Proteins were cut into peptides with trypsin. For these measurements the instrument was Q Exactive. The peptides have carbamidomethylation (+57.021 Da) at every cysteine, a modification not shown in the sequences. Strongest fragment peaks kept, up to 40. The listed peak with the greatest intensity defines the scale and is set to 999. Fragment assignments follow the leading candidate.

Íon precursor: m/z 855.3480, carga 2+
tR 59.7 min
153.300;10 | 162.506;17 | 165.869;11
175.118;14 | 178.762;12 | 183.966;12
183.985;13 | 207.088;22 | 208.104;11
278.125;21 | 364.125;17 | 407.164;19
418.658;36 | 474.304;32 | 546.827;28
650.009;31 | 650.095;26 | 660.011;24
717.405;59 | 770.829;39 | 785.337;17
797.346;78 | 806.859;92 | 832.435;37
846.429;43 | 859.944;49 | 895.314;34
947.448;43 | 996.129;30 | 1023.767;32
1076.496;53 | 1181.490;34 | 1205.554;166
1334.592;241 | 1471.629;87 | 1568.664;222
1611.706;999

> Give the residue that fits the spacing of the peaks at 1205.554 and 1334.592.
Peak-to-peak difference 129.038; matches glutamate (E), residue mass 129.043.

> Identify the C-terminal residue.
Arginine (R)

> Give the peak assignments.
m/z 1334.592: y11
m/z 1205.554: y10
m/z 1471.629: y12
m/z 717.405: y6
m/z 1076.496: y9
m/z 947.448: y8
m/z 770.829: y13-H3PO4 2+
m/z 832.435: y7
m/z 895.314: b8-H3PO4
m/z 474.304: y4
m/z 278.125: b3-H3PO4
m/z 407.164: b4-H3PO4
m/z 175.118: y1

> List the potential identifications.
AS(ph)HEEEDDGWTVVR
Match confidence: 90%
Next best: none

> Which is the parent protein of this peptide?
Pre-rRNA-processing protein TSR2 homolog (LOC113107164, A0A6P6PVU6, Carassius auratus), residues 175 to 188; number of other genes with the same peptide: 1.

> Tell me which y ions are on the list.
y1, y4, y6, y7, y8, y9, y10, y11 and y12.

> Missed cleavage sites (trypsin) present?
It has none.